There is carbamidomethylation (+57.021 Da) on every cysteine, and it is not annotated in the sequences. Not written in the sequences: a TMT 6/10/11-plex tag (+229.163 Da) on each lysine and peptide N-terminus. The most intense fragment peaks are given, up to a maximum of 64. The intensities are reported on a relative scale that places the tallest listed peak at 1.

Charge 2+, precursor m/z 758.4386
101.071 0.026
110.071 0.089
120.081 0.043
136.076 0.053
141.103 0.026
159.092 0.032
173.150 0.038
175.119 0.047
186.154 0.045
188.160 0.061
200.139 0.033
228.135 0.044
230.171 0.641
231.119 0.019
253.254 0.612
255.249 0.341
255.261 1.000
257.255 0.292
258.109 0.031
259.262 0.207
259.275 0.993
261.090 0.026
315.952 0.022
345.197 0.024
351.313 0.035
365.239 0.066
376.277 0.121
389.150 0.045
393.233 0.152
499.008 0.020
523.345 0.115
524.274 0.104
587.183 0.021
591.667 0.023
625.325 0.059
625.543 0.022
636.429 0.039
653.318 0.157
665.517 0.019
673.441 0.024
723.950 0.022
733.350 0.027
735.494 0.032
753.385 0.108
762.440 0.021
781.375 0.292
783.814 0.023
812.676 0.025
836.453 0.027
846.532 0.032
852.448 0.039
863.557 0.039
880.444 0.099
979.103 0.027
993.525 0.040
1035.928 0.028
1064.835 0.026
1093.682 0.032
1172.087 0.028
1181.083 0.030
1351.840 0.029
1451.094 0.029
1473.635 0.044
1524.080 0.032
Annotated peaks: tag ion (230.171) | b4 (781.375) | b3 (653.318) | b1 (393.233) | y1 (376.277) | y2 (523.345) | a4 (753.385) | b2 (524.274) | b5 (880.444) | a1 (365.239) | a3 (625.325) | imm. Y (136.076) | internal-MEQ (389.150) | imm. F (120.081) | b6 (993.525) | a5 (852.448) | y5 (863.557) | y3 (636.429) | y5-NH3 (846.532) | y4 (735.494) | imm. Q (101.071)
Suggested sequence: YMEQVIFK
How sure: very high, 99%
Modified residues: only the fixed ones
Calculated mass: 1514.8573 Da
Share of listed intensity explained: 33%
Bond coverage: 7 of 7
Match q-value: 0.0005
Protein: Actin-related protein 3 (MGAL_10B075823, A0A8B6HDJ4)
Protein's organism: Mytilus galloprovincialis
Measured neutral mass: 1514.863 Da

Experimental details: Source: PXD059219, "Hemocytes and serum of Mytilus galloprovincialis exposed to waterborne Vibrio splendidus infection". The origin of the sample is Mytilus galloprovincialis. The sample: run type: fraction series; material: hemocytes; tmt mix: 5 control and 5 Vibrio splendidus infected pools; fraction: high pH fraction 6. The proteins underwent trypsin digestion. The measurements were made on LTQ Orbitrap Elite.